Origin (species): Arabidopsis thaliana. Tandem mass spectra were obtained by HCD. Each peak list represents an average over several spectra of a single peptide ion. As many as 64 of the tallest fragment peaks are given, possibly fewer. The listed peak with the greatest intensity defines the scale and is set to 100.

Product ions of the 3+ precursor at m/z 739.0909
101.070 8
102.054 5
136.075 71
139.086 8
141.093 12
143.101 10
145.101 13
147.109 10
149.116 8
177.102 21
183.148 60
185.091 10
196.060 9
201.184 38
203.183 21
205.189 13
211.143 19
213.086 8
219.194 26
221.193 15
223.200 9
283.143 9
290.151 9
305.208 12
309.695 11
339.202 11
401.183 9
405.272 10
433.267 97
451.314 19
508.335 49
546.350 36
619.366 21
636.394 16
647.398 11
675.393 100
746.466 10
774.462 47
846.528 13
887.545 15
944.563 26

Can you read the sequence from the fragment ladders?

Since the precursor at m/z 739.0909 has charge 3+, its neutral mass is 2214.251 Da.

y series, reading in from the C-terminus, initial value water plus a proton (19.018):
y1 451.314: +432.296 = K(+304.21)
y2 508.335: +57.021 = G
y3 636.394: +128.059 = Q
y5 846.528: +210.134 = a mass that would fit L/I + P
From the final y ion to the full peptide (MH+): 1368.73 = an unassigned stretch

Reading the b ions from the N-terminus, with a proton (1.007) as the start:
b1 433.267: +432.260 = Q with the terminal +304.21
b2 546.350: +113.083 = L/I
b3 675.393: +129.043 = E
b4 774.462: +99.069 = V
b5 887.545: +113.083 = L/I
b6 944.563: +57.018 = G

Across the two ladders, b 944.563 to the complement of y 846.528: 425.17 = an unassigned stretch

Partial sequence: [+304.2054]-QLEVLG<425.17><210.134>QGK[+304.2054]. Each L may be isoleucine.

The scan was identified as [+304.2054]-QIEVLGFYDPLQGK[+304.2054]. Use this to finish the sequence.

- FYD: calculated 425.159, observed 425.17
- PL: calculated 210.137, observed 210.134
The whole peptide comes to 2214.251 Da, against 2214.251 measured.

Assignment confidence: high, 99%
Ion assignments: 101.070 -> imm. Q; 102.054 -> imm. E; 136.075 -> imm. Y; 183.148 -> int PL-28; 185.091 -> int DP-28; 211.143 -> int PL; 213.086 -> int DP; 305.208 -> intact tag; 339.202 -> int PLQ; 405.272 -> a1; 433.267 -> b1; 451.314 -> y1; 508.335 -> y2; 546.350 -> b2; 619.366 -> y3-17; 636.394 -> y3; 647.398 -> a3; 675.393 -> b3; 746.466 -> a4; 774.462 -> b4; 846.528 -> y5; 887.545 -> b5; 944.563 -> b6